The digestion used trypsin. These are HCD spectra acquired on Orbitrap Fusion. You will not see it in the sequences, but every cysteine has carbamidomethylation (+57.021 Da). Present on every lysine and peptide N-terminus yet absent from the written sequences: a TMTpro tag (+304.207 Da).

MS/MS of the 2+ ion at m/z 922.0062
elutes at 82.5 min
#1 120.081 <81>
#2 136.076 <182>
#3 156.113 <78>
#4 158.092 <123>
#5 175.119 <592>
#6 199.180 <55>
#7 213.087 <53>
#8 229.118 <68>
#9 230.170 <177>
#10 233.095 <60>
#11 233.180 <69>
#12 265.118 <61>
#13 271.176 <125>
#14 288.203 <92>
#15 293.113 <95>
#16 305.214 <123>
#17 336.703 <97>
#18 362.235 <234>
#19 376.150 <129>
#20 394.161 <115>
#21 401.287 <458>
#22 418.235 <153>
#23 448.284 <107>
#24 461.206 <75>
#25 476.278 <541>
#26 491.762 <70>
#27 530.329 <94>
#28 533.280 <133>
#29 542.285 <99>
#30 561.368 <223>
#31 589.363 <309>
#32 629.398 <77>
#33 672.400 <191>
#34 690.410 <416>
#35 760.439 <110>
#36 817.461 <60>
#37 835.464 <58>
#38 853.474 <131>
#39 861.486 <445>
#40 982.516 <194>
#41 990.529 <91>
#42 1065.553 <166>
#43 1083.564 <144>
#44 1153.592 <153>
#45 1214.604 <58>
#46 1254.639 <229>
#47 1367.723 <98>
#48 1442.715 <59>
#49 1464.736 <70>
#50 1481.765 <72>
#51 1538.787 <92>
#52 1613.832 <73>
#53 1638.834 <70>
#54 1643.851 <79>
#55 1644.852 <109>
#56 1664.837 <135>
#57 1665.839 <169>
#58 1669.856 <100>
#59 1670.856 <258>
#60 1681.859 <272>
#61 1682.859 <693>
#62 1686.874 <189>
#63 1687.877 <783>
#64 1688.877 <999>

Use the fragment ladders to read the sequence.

The precursor appears at m/z 922.0062 with charge 2+; its neutral mass is 1841.998 Da.

y ions, from the C-terminus, starting at water plus a proton (19.018):
y1 175.119: +156.101 = R
y2 288.203: +113.084 = L/I
y3 401.287: +113.084 = L/I
y4 530.329: +129.042 = E
y5 629.398: +99.069 = V
y6 760.439: +131.041 = M
y7 861.486: +101.047 = T
y8 990.529: +129.043 = E
y9 1153.592: +163.063 = Y
y10 1254.639: +101.047 = T
y11 1367.723: +113.084 = L/I
y12 1481.765: +114.042 = N
Going from the last y ion to the whole peptide (MH+): 361.24 = G with the terminal +304.21

b ions: N-terminus first, starting mass one proton (1.007):
b1 362.235: +361.228 = G with the terminal +304.21
b2 476.278: +114.043 = N
b3 589.363: +113.085 = L/I
b4 690.410: +101.047 = T
b5 853.474: +163.064 = Y
b6 982.516: +129.042 = E
b7 1083.564: +101.048 = T
b8 1214.604: +131.040 = M
b10 1442.715: +228.111 = possibly D + L/I, or E + V, or M + P (order not shown)
Gap from the last b ion to MH+ - H2O: 382.28 = a gap (residues unknown)

The assignment is GNITYETMVEILR, and calculation gives its mass as 1841.988 Da. The ladders do not distinguish L from I.

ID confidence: 0.90
Marked peaks: 136.076 [Imm-Y], 158.092 [y1-NH3+], 175.119 [y1+], 229.118 [internal VE], 233.095 [internal TM], 265.118 [internal TY], 271.176 [y2-NH3+], 288.203 [y2+], 293.113 [internal YE], 305.214 [intact tag], 362.235 [b1+], 376.150 [internal TYE-H2O], 394.161 [internal TYE], 401.287 [y3+], 448.284 [a2+], 461.206 [internal ETMV], 476.278 [b2+], 530.329 [y4+], 561.368 [a3+], 589.363 [b3+], 629.398 [y5+], 672.400 [b4-H2O+], 690.410 [b4+], 760.439 [y6+], 835.464 [b5-H2O+], 853.474 [b5+], 861.486 [y7+], 982.516 [b6+], 990.529 [y8+], 1065.553 [b7-H2O+], 1083.564 [b7+], 1153.592 [y9+], 1214.604 [b8+], 1254.639 [y10+], 1367.723 [y11+], 1442.715 [b10+], 1464.736 [y12-NH3+], 1481.765 [y12+]